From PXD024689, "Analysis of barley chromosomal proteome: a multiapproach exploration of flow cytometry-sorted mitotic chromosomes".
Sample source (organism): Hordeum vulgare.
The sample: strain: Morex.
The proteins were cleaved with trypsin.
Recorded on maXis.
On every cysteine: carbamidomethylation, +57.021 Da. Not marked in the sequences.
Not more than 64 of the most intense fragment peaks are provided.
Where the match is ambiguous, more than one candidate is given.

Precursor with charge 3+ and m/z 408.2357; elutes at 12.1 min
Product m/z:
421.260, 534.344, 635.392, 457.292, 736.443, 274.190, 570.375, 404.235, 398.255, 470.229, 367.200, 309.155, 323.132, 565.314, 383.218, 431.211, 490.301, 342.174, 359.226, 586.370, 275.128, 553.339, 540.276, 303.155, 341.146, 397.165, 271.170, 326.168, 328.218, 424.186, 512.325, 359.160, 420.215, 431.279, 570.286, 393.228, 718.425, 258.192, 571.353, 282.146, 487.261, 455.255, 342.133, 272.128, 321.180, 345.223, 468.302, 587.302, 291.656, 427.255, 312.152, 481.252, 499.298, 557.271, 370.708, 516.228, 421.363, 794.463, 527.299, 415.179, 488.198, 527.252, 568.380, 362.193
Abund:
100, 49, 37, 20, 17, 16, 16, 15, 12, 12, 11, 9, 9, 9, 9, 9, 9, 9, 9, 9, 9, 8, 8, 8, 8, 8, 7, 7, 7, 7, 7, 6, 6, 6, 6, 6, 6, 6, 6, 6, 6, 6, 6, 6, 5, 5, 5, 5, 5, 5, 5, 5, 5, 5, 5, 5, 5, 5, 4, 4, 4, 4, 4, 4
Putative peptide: KDDKTTLFVR (confident)
Precursor error: +11.1 ppm; Backbone bonds with an ion: 6 of 9; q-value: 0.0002; Protein match: Histone deacetylase HD2 isoform 1 (C1IC97); Position in protein: 36-45; Species: Hordeum vulgare; Neutral mass: 1221.685 Da
Peak assignments: 274.190 is y2; 341.146 is b3-H2O; 342.133 is b3-NH3; 359.160 is b3; 404.235 is y3-NH3; 421.260 is y3; 470.229 is b4-NH3; 487.261 is b4; 534.344 is y4; 635.392 is y5; 718.425 is y6-H2O; 736.443 is y6